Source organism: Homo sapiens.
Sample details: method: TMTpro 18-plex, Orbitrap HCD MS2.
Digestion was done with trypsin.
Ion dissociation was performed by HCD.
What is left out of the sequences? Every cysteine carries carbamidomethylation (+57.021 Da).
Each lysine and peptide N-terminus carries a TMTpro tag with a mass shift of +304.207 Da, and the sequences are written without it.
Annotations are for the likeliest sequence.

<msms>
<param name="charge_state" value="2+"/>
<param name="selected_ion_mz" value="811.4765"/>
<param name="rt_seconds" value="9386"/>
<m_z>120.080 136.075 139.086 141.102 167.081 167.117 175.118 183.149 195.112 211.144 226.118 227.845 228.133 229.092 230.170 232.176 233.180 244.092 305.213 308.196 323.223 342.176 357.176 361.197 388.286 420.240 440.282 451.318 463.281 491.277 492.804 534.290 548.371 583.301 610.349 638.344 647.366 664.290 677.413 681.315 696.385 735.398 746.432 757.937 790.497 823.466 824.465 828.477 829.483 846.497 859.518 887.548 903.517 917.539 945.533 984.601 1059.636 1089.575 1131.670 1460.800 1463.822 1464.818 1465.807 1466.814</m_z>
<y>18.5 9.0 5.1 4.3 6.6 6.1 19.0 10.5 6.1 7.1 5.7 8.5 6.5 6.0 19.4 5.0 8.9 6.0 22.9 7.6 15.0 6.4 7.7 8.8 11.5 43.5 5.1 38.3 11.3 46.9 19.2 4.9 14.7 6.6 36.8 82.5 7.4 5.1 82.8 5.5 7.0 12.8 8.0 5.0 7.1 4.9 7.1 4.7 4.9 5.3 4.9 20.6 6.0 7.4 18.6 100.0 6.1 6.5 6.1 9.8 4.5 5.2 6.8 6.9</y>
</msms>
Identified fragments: y1 +K (451.318); y3 +PE (677.413); y4 +L (790.497); y5 +P (887.548); y6 +P (984.601); y6++ (492.804); y7 +F (1131.670); b1 +D (420.240); b2 +A (491.277); b3 +F (638.344); b4 +P (735.398); b6 +PL (945.533); a2 (463.281); a3 (610.349); a6 (917.539); internal PP-CO (167.117); internal PL-CO (183.149); internal PP (195.112); internal PL (211.144); internal PPL (308.196); internal PPLPE (534.290); Imm-F (120.080); cleaved tag (305.213)
Assignment: DAFPPLPEK
Assignment confidence: near certain
Formula: C64[13C]14H122N12[15N]4O20
Theoretical neutral mass: 1620.9372 Da
Share of listed intensity explained: 67%
Bonds covered: 7 of 8
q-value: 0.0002
Neutral mass: 1620.938 Da
Order not fixed by the main ion series: P7-E8